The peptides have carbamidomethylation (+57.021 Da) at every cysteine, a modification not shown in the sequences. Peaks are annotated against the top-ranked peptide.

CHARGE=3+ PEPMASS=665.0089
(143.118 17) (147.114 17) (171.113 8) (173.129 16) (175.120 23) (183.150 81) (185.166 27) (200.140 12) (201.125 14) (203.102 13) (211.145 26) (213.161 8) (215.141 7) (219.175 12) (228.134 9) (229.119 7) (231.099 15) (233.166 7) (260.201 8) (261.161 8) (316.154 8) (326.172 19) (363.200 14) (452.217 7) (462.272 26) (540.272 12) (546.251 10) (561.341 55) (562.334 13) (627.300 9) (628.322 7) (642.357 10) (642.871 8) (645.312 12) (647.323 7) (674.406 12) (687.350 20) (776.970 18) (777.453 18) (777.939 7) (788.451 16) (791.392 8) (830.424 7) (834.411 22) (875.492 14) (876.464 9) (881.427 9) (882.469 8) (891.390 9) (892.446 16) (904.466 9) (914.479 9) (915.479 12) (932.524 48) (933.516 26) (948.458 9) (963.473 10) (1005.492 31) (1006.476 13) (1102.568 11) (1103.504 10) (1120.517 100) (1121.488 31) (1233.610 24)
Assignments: 175.120 [y1] | 363.200 [y3] | 462.272 [y4] | 561.341 [y5] | 674.406 [y6] | 788.451 [y7] | 875.492 [y8] | 932.524 [y9] | 231.099 [b2] | 546.251 [b5] | 645.312 [b6] | 891.390 [b8] | 915.479 [y9-NH3] | 627.300 [b6-H2O] | 203.102 [a2] | 228.134 [AVG internal] | 316.154 [SID internal]
Peptide matches:
* TESIDVMDAVGSNIVVSTR (0.99)
Elemental formula: C82H141N23O32S | Calculated mass: 1991.9834 Da | Bond coverage: 12 of 18 | Protein match: NADH-ubiquinone oxidoreductase 75 kDa subunit, mitochondrial (NDUFS1, P28331) | Location: 248-266 | Taxon: Homo sapiens | Observed mass: 1992.005 Da

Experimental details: Organism(s): Homo sapiens. The sample: material: kidney biopsy, formalin-fixed paraffin-embedded; clinical group: focal segmental glomerulosclerosis (children). Digestion protease: trypsin. Mass spectrometer Q Exactive HF, fragmentation HCD.